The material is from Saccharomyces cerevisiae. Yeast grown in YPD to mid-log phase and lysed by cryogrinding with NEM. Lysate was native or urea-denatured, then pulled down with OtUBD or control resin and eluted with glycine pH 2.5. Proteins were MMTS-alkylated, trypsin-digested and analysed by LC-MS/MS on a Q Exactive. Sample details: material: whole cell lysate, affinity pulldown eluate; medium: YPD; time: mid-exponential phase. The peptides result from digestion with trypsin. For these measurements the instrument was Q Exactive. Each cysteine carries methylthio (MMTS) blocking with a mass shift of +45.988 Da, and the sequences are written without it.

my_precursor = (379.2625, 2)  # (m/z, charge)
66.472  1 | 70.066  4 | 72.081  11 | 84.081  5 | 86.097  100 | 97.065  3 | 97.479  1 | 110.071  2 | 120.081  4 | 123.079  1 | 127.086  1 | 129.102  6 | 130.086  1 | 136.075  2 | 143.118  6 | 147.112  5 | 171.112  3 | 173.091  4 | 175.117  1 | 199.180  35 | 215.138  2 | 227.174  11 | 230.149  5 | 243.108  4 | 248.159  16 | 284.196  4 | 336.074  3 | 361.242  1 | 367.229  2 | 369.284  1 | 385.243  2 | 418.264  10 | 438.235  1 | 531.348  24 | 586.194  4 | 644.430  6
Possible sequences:
- LLLGITK, 99%
Modifications: none | Mass error: -0.6 ppm | Protein match: m7GpppN-mRNA hydrolase (DCP2, P53550) | Position in protein: 257-263 | Precursor neutral mass: 756.510 Da | Order taken from the database: none
What each peak is: 86.097 -> imm(L/I), 199.180 -> a2, 531.348 -> y5, 248.159 -> y2, 227.174 -> b2, 418.264 -> y4, 143.118 -> LG-CO internal, 129.102 -> y1-H2O, 644.430 -> y6, 147.112 -> y1, 230.149 -> y2-H2O, 84.081 -> imm(K-NH3), 284.196 -> LLG internal, 171.112 -> LG internal, 385.243 -> LGIT internal, 215.138 -> IT internal, 130.086 -> y1-NH3, 361.242 -> y3